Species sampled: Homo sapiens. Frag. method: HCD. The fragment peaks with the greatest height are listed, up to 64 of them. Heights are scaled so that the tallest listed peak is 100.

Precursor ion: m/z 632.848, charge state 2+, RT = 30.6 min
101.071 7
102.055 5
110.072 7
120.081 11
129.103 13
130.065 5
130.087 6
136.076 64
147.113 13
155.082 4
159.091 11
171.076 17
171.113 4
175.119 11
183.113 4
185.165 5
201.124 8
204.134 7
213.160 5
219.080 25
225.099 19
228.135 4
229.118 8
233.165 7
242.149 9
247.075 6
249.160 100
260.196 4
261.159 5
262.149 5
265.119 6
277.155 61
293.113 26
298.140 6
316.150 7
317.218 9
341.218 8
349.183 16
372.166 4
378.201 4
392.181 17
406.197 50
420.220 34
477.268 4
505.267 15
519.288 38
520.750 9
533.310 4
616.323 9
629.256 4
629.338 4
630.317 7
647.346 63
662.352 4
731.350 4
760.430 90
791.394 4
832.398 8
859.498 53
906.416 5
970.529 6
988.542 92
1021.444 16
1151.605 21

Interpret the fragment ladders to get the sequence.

Precursor m/z 632.848, charge 2+, neutral mass 1263.681 Da.

The y series is read from the C-terminus and starts from water plus a proton (19.018):
y1 175.119: +156.101 = R
y2 262.149: +87.030 = S
y3 349.183: +87.034 = S
y4 420.220: +71.037 = A
y5 519.288: +99.068 = V
y6 647.346: +128.058 = Q
y7 760.430: +113.084 = L/I
y8 859.498: +99.068 = V
y9 988.542: +129.044 = E
y10 1151.605: +163.063 = Y
From the end of the y ladder to the whole peptide (MH+): 113.08 = L/I

b ions read from the N-terminal end; the starting point is a proton (1.007):
b2 277.155: +276.148 = possibly L/I + Y (order not shown)
b3 406.197: +129.042 = E
b4 505.267: +99.070 = V

The peptide assignment is IYEVLQVASSR, for which the calculated mass is 1263.682 Da. The masses do not tell L from I, so that choice is not read from the ladders.

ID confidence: 0.99
Ions assigned: 175.119 = y1+ | 262.149 = y2+ | 349.183 = y3+ | 420.220 = y4+ | 519.288 = y5+ | 647.346 = y6+ | 760.430 = y7+ | 859.498 = y8+ | 988.542 = y9+ | 1151.605 = y10+ | 277.155 = b2+ | 406.197 = b3+ | 505.267 = b4+ | 629.338 = y6-H2O+ | 630.317 = y6-NH3+ | 970.529 = y9-H2O+ | 249.160 = a2+ | 378.201 = a3+ | 477.268 = a4+ | 171.113 = internal-VA | 185.165 = internal-VL-CO | 201.124 = internal-EV-CO | 213.160 = internal-VL | 228.135 = internal-QV | 229.118 = internal-EV | 242.149 = internal-LQ | 265.119 = internal-YE-CO | 293.113 = internal-YE | 341.218 = internal-VLQ | 392.181 = internal-YEV | 101.071 = imm. Q | 102.055 = imm. E | 136.076 = imm. Y